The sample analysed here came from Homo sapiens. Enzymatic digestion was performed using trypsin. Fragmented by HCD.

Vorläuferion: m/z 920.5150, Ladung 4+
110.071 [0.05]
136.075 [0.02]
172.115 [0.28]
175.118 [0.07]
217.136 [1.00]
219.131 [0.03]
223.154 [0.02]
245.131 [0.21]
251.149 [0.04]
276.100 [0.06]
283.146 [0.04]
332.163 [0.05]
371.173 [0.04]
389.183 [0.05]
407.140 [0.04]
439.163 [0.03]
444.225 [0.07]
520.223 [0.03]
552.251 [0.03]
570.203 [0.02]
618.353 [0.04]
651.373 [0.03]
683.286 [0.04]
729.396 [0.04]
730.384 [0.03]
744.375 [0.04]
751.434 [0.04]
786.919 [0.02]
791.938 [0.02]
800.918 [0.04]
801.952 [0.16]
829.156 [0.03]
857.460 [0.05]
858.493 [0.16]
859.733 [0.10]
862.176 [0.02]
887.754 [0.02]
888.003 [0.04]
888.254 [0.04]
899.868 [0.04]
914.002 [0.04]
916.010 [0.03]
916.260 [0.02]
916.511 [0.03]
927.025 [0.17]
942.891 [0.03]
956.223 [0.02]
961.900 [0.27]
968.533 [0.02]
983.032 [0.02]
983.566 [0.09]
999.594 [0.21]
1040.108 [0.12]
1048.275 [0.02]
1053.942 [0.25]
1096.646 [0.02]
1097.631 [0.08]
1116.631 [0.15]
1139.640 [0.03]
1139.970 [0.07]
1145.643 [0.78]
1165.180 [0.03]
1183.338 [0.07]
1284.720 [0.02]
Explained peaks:
175.118  y1 +R
729.396  y6
1145.643  y9 +LFR
651.373  y11²⁺ +GV
751.434  y13²⁺ +SL
801.952  y14²⁺ +T
858.493  y15²⁺ +L
927.025  y16²⁺ +H
618.353  y16³⁺
983.566  y17²⁺ +L
1040.108  y18²⁺ +L
1096.646  y19²⁺ +I
1165.180  y20²⁺ +H
829.156  y21³⁺ +R
862.176  y22³⁺ +V
899.868  y23³⁺ +I
942.891  y24³⁺ +E
961.900  y25³⁺ +G
999.594  y26³⁺ +L
1053.942  y27³⁺ +Y
1097.631  y28³⁺ +M
1116.631  y29³⁺ +G
1183.338  y31³⁺ +IS
887.754  y31⁴⁺
245.131  b2 +MI
332.163  b3 +S
389.183  b4 +G
520.223  b5 +M
683.286  b6 +Y
744.375  b13²⁺
800.918  b14²⁺ +I
857.460  b15²⁺ +L
914.002  b16²⁺ +L
1284.720  y11-NH3
371.173  b4-H2O
217.136  a2
916.010  prec-H2O⁴⁺
916.260  prec-NH3⁴⁺
223.154  HI-CO internal
251.149  HI internal
276.100  SGM internal
439.163  SGMY internal
110.071  imm H
136.075  imm Y
888.003  y31⁴⁺ iso1
888.254  y31⁴⁺ iso2
916.511  prec-NH3⁴⁺ iso1
Assignment: MISGMYLGEIVRHILLHLTSLGVLFRGQQIQR (high, 99%)
Modifications: none | Elemental formula: C166H276N48O42S2 | Calculated monoisotopic mass: 3678.0378 Da | Explained intensity: 85% | Backbone bonds with an ion: 23 of 31 | Source protein: Hexokinase-3 (HK3, P52790) | Taxon: Homo sapiens | Order not fixed by the main ion series: S20-L21, G22-V23, L24-R26, G27-Q31